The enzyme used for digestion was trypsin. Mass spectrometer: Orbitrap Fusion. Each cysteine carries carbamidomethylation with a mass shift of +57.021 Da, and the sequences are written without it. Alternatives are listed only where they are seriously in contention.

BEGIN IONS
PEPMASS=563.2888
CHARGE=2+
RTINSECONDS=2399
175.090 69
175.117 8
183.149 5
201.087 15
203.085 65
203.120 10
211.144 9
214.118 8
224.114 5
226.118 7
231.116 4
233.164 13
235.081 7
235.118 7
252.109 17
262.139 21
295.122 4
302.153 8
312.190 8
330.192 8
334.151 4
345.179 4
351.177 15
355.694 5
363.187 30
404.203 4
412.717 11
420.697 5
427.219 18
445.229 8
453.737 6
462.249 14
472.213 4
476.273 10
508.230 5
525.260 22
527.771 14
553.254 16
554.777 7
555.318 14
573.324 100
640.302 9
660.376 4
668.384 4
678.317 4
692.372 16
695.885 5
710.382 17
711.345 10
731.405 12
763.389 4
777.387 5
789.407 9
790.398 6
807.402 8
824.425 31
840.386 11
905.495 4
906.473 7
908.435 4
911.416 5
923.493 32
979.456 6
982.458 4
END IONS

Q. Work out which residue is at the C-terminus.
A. Lysine (K).

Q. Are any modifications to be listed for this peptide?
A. No modification to report.

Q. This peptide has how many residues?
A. Its length is 10 residues.

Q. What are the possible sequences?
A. AMVNHPLTDK
Conf.: 0.99

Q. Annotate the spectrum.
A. y2 at 262.139 | y3 at 363.187 | y4 at 476.273 | y5 at 573.324 | y6 at 710.382 | y6++ at 355.694 | y7 at 824.425 | y7++ at 412.717 | y8 at 923.493 | y8++ at 462.249 | y9++ at 527.771 | b2 at 203.085 | b3 at 302.153 | b5 at 553.254 | b7 at 763.389 | y3-H2O at 345.179 | y5-H2O at 555.318 | y6-H2O at 692.372 | y7-NH3 at 807.402 | y7-NH3++ at 404.203 | y8-NH3 at 906.473 | y8-NH3++ at 453.737 | a2 at 175.090 | a5 at 525.260 | precursor-NH3++ at 554.777 | int PL-CO at 183.149 | int MV-CO at 203.120 | int PL at 211.144 | int VN at 214.118 | int NH-CO at 224.114 | int MV at 231.116 | int HP at 235.118 | int NH at 252.109 | int PLT at 312.190 | int VNH at 351.177 | int PLTD at 427.219

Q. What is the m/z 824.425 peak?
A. The peak at m/z 824.425 comes from y7, that is, the last 7 residues (NHPLTDK), charge 1+.

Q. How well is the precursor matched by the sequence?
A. Using the theoretical m/z of 563.2897, one obtains an error of -1.6 ppm.

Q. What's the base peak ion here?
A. m/z 573.324 is assigned as y5, that is, the last 5 residues (PLTDK), charge 1+.

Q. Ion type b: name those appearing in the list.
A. b2, b3, b5 and b7.